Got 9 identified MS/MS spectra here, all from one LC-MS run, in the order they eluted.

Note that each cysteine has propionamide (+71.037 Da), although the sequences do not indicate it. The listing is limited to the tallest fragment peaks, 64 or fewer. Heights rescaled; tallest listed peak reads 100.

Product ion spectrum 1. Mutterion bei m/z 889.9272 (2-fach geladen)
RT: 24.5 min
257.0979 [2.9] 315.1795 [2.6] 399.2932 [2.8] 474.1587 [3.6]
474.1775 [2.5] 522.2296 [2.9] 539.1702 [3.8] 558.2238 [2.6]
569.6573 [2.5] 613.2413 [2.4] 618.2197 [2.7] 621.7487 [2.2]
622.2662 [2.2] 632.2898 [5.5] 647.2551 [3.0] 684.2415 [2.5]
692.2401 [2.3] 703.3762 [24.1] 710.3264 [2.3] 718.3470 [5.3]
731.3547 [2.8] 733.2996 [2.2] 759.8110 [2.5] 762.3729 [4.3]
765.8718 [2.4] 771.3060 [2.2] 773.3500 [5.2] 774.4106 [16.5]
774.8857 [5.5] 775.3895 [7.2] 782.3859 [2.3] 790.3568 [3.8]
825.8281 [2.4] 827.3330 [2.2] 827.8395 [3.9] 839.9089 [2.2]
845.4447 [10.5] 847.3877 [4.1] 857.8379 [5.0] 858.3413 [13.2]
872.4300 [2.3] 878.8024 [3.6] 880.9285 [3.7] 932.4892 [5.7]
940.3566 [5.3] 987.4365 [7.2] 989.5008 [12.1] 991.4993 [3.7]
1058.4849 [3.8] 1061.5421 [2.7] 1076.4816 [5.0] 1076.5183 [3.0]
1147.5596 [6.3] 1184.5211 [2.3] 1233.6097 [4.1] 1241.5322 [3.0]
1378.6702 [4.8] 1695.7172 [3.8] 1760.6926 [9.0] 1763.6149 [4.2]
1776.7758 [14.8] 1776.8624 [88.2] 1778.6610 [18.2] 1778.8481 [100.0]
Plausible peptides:
1) TELGSGSSAGSAAPAATTSR (very likely)
Formula: C70H119N23O31
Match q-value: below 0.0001
From protein: High affinity cAMP-specific and IBMX-insensitive 3',5'-cyclic phosphodiesterase 8B (PDE8B, O95263)
Measured neutral mass: 1777.840 Da
Order taken from the database: T1-E2, S5-S7, S8-A9, P14-R20
Explained peaks: 632.2898 is b7, 703.3762 is y7, 718.3470 is y17^2+, 765.8718 is y18-H2O^2+, 774.4106 is y8, 774.8857 is y18^2+, 775.3895 is y18^2+ isotope, 790.3568 is b9, 845.4447 is y9, 847.3877 is b10, 880.9285 is p-H2O^2+, 932.4892 is y10, 987.4365 is b12-H2O, 989.5008 is y11, 1058.4849 is b13-H2O, 1076.4816 is b13, 1147.5596 is y13, 1378.6702 is y16, 1778.8481 is p

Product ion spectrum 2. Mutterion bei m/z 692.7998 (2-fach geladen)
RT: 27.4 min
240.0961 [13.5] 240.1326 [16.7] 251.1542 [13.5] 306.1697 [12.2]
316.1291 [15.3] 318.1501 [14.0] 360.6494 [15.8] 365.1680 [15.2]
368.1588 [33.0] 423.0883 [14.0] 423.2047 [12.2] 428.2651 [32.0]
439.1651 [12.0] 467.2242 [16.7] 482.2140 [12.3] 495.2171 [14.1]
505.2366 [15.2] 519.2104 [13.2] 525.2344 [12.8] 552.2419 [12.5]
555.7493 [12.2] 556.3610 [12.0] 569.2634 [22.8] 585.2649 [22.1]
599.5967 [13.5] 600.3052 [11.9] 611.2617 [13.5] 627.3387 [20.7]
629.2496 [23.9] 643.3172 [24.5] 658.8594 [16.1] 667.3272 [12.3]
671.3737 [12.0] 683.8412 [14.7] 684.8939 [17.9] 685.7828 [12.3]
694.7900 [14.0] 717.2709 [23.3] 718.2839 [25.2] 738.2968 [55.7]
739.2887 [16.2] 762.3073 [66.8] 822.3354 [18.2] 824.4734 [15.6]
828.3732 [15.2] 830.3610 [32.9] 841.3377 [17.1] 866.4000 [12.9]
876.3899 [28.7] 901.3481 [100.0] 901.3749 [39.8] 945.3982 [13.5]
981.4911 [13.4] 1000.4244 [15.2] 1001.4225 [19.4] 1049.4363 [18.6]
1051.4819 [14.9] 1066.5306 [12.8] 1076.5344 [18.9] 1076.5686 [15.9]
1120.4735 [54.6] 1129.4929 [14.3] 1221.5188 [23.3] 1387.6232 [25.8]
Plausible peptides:
1) YTACLCDDNPK (very likely)
Formula: C57H89N15O21S2
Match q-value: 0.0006
From protein: Prolactin-inducible protein (PIP, P12273)
Measured neutral mass: 1383.585 Da
Order taken from the database: C4-L5, C6-K11
Explained peaks: 611.2617 is y10^2+, 762.3073 is y6, 1049.4363 is y8, 1120.4735 is y9, 1221.5188 is y10

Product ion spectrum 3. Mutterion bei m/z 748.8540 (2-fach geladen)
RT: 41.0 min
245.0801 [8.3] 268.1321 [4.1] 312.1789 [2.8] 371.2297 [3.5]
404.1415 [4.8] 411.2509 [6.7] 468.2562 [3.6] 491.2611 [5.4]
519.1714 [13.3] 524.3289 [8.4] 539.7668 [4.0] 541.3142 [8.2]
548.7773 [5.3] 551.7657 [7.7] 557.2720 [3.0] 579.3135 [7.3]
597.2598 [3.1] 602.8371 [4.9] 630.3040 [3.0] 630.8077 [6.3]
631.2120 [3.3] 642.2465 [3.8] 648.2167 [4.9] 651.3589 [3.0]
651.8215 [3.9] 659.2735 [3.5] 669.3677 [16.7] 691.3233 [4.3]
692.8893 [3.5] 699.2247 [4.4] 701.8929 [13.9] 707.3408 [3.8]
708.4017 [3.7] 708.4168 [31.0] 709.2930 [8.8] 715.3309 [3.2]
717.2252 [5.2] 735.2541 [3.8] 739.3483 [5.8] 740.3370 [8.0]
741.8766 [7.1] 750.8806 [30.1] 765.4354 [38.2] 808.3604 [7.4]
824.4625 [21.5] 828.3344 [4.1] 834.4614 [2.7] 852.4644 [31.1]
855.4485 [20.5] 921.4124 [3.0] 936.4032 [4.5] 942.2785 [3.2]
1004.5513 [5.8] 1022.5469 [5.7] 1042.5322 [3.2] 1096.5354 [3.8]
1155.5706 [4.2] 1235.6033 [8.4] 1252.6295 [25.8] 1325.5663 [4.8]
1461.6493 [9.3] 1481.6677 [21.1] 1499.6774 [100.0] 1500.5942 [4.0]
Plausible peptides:
1) EDPNWWQASHVK (very likely)
Formula: C68H93N19O20
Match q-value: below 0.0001
From protein: Protein PALS2 (PALS2, Q9NZW5)
Measured neutral mass: 1495.693 Da
Order taken from the database: E1-D2, N4-W5, A8-K12
Explained peaks: 245.0801 is b2, 541.3142 is y5, 642.2465 is b5, 651.3589 is y6-H2O, 669.3677 is y6, 740.3370 is p-NH3^2+, 828.3344 is b6, 855.4485 is y7, 1155.5706 is y9, 1235.6033 is y10-NH3, 1252.6295 is y10

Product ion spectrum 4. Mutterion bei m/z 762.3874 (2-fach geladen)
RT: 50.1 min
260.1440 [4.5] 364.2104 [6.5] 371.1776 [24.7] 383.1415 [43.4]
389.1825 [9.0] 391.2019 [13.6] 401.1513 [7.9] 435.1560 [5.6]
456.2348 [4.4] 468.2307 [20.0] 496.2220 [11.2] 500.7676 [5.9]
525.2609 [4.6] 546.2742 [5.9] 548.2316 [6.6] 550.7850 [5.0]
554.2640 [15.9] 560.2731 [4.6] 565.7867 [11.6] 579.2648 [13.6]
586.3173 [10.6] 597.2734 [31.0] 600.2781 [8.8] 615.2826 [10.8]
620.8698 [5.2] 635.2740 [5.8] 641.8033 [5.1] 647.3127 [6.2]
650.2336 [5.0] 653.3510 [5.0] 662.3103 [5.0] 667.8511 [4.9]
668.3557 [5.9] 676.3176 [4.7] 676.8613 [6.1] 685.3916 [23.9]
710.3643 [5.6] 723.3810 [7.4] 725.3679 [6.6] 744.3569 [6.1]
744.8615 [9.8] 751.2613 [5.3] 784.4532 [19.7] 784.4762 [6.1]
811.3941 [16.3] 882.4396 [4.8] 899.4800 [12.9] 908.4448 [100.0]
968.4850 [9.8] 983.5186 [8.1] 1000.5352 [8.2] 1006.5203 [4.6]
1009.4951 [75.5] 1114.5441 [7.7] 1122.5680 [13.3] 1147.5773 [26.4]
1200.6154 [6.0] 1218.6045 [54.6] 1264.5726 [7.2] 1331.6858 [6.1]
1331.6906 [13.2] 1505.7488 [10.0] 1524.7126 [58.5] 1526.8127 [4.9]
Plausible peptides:
1) SKLEQVVDTM(+15.99)ALSS (near certain)
Formula: C63H110N16O25S
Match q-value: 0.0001
From protein: Plexin-A1 (PLXNA1, Q9UIW2)
Measured neutral mass: 1522.760 Da
Order taken from the database: S1-Q5
Explained peaks: 435.1560 is int(DTM(+15.99)A), 500.7676 is b9^2+, 586.3173 is b5, 668.3557 is b6-NH3, 676.3176 is y7-CH4SO, 685.3916 is b6, 710.3643 is y13-NH3^2+, 784.4532 is b7, 899.4800 is b8, 983.5186 is b9-NH3, 1000.5352 is b9, 1147.5773 is b10, 1218.6045 is b11, 1331.6858 is b12

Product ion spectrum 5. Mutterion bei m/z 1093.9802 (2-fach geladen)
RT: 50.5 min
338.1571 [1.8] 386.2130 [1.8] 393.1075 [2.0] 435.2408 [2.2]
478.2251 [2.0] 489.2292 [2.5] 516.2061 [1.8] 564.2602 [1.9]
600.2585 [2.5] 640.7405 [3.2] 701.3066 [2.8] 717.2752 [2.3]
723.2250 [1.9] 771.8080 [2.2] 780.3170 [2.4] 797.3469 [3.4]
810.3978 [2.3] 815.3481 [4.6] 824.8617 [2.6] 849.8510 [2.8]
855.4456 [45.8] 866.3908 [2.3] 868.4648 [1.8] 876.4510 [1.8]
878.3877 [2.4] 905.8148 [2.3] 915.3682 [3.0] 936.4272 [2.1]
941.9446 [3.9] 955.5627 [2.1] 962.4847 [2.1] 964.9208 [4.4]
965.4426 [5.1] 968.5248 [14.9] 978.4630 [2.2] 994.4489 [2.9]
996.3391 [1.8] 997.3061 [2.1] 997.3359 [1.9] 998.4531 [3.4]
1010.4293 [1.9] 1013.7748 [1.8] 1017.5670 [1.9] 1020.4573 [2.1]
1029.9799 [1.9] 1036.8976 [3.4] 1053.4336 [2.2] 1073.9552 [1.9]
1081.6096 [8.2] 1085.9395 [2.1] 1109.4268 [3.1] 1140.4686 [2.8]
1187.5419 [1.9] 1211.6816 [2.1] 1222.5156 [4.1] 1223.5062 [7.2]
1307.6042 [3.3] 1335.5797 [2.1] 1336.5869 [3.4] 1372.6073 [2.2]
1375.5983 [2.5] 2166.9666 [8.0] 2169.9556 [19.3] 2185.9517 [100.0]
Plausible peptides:
1) AQDVDATNPNYEIM(+15.99)CM(+15.99)IR (very likely)
Formula: C89H143N25O33S3
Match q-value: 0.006
From protein: Kinesin-like protein KIF2A (KIF2A, O00139)
Measured neutral mass: 2185.946 Da
Order taken from the database: A1-Q2, D3-A6, P9-Y11, E12-C15, M16-R18
Explained peaks: 435.2408 is y3, 600.2585 is b6, 701.3066 is b7, 797.3469 is b8-H2O, 815.3481 is b8, 878.3877 is y14-H2O^2+, 994.4489 is y16^2+, 998.4531 is y7, 1372.6073 is y10

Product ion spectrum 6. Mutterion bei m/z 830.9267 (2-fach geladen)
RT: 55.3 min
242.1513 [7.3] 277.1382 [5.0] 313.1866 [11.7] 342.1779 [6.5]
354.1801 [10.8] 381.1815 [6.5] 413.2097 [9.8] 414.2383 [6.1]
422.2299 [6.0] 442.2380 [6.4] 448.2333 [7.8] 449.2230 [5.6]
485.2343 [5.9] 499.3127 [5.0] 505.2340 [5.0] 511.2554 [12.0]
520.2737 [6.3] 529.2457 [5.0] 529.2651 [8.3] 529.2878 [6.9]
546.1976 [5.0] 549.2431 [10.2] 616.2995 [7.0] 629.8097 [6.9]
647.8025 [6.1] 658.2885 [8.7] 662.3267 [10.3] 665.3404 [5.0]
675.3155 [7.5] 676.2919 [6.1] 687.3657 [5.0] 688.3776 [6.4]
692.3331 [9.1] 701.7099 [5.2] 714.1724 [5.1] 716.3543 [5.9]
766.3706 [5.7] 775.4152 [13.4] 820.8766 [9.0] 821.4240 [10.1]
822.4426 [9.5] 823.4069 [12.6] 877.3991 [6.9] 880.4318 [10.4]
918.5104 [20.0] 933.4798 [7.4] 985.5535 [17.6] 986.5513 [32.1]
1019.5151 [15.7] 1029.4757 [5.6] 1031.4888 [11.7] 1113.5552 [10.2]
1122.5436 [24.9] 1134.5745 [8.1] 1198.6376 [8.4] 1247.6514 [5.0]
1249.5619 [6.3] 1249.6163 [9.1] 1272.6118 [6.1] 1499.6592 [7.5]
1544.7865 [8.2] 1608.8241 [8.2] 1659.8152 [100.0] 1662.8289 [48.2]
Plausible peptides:
1) VAAAESM(+15.99)PLLLECAR (near certain)
Formula: C70H121N19O23S2
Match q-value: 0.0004
From protein: Importin-5 (IPO5, O00410)
Measured neutral mass: 1659.839 Da
Order taken from the database: V1-A3, P8-L9, E12-R15
Explained peaks: 242.1513 is b3, 313.1866 is b4, 414.2383 is a5, 442.2380 is b5, 511.2554 is b6-H2O, 529.2651 is b6, 549.2431 is y4, 658.2885 is b7-H2O, 662.3267 is y5, 676.2919 is b7, 775.4152 is y6, 822.4426 is b9-CH4SO, 985.5535 is y8

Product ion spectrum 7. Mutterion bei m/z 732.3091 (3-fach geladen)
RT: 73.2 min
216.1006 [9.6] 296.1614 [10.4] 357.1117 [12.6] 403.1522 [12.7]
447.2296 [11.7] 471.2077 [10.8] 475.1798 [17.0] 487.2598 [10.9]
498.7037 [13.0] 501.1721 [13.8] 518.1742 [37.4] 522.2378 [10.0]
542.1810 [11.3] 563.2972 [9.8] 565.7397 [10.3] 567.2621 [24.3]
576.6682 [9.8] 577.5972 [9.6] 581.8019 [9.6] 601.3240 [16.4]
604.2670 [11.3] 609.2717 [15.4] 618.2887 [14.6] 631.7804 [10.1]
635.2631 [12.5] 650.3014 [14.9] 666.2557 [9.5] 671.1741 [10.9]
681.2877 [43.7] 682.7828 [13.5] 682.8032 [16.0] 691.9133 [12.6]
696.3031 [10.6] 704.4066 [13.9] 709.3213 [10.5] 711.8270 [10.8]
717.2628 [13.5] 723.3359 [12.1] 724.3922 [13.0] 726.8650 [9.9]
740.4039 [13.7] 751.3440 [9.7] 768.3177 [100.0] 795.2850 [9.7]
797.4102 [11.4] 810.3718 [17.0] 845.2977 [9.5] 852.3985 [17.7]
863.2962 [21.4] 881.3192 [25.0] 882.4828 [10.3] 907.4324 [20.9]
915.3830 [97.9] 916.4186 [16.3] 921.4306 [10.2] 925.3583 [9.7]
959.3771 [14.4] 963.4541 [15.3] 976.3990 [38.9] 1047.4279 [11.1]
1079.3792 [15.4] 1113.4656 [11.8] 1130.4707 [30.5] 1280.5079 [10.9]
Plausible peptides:
1) SGEEDFESLASQFSDCSSAK (very likely)
Formula: C90H135N23O39S
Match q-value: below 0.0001
From protein: Peptidyl-prolyl cis-trans isomerase NIMA-interacting 1 (PIN1, Q13526)
Measured neutral mass: 2193.905 Da
Order taken from the database: S1-E4, F6-S8, L9-A10, S11-Q12, D15-K20
Explained peaks: 403.1522 is b4, 518.1742 is b5, 565.7397 is y10^2+, 681.2877 is y6, 768.3177 is y7, 863.2962 is b8-H2O, 881.3192 is b8, 915.3830 is y8, 976.3990 is b9-H2O, 1047.4279 is b10-H2O, 1113.4656 is y10-NH3, 1130.4707 is y10, 1280.5079 is b12

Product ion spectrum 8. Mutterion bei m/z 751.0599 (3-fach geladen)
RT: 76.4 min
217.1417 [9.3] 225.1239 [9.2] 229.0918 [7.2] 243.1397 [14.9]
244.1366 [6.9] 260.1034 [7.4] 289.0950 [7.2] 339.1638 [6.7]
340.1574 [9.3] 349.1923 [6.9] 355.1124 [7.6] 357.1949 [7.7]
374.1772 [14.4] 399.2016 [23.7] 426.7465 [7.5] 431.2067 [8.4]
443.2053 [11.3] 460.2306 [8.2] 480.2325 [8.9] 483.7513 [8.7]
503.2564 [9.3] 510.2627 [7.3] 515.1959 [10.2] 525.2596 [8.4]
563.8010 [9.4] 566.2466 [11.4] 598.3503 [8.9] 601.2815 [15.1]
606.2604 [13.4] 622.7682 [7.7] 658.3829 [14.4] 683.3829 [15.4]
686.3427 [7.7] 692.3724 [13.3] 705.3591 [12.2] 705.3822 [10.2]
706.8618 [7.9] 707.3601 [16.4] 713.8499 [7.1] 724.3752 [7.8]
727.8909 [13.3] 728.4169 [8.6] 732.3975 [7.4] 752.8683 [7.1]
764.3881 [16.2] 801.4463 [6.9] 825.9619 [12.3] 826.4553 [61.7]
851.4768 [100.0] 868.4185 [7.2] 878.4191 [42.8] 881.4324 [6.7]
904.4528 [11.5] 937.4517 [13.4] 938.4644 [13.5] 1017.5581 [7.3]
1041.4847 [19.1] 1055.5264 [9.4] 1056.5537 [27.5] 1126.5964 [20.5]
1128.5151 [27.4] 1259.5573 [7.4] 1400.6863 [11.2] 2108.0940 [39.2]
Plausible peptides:
1) AAGCNIPVASVAAGFPAGQTHLK (very likely)
Formula: C99H159N29O29S
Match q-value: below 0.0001
From protein: Deoxyribose-phosphate aldolase (DERA, Q9Y315)
Measured neutral mass: 2250.158 Da
Order taken from the database: A1-I6, P7-V8, S10-A12, A13-F15, P16-A17, G18-K23
Explained peaks: 563.8010 is y11^2+, 601.2815 is b6, 683.3829 is y6, 692.3724 is y14^2+, 727.8909 is y15^2+, 825.9619 is y17^2+, 851.4768 is y8, 868.4185 is b9, 937.4517 is b10-H2O, 1126.5964 is y11, 1400.6863 is b15

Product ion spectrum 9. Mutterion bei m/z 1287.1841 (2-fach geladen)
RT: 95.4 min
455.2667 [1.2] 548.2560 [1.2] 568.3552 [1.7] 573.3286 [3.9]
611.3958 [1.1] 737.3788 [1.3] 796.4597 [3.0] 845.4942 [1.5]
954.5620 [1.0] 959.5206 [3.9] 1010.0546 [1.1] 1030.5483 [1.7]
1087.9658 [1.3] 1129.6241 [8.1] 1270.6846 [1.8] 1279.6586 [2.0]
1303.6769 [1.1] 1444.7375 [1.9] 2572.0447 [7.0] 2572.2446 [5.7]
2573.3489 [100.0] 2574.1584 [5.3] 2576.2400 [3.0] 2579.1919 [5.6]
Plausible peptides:
1) APGSLVISAYAVCPDITATVTPDLK (very likely)
Formula: C115H189N27O37S
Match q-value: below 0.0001
From protein: Phosphoribosylformylglycinamidine synthase (PFAS, O15067)
Measured neutral mass: 2572.354 Da
Order taken from the database: A1-A9, P14-V20, T21-K25
Explained peaks: 573.3286 is y5, 796.4597 is b9, 959.5206 is b10, 1030.5483 is b11, 1129.6241 is b12, 1270.6846 is y12, 1303.6769 is b13, 1444.7375 is y13, 2573.3489 is p

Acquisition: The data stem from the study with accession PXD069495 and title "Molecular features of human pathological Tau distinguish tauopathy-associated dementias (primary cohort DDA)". The sample comes from Homo sapiens. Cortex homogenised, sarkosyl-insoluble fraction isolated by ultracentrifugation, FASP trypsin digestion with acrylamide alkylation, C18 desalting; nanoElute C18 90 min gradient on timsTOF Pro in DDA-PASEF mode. Digestion enzyme: trypsin. Run on timsTOF Pro.